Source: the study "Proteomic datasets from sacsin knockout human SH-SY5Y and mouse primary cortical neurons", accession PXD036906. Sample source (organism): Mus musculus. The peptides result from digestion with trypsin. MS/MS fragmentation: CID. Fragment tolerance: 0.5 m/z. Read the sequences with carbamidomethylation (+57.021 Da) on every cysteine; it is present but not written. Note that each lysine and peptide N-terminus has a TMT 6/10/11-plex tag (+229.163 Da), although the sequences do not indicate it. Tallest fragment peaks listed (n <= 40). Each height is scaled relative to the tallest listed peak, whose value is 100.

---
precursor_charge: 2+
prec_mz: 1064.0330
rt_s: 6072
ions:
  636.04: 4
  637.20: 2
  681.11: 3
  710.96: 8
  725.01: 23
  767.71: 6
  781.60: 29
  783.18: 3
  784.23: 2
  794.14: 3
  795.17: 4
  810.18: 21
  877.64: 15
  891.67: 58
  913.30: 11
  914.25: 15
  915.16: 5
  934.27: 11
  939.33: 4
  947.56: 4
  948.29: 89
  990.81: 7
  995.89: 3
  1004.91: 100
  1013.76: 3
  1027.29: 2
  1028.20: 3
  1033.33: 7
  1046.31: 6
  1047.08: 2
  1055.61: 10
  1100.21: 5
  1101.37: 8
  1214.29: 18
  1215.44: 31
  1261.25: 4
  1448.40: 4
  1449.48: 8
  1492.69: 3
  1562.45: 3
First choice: NYEFMWNPHLGYILT - 99%
Modified residues: only the fixed ones
Error: +0.8 ppm
Bond coverage: 8 of 14
Source protein: Creatine kinase B-type (Ckb, Q04447)
Measured neutral mass: 2126.051 Da
Specificity: one end was not made by the enzyme
Matched peaks:
1004.91: b14(2+)
948.29: b13(2+)
1214.29: b7
914.25: b5
913.30: y8
1055.61: precursor-17(2+)
1100.21: b6
915.16: b5 isotope
1448.40: b9
636.04: b3
783.18: b4
1027.29: y9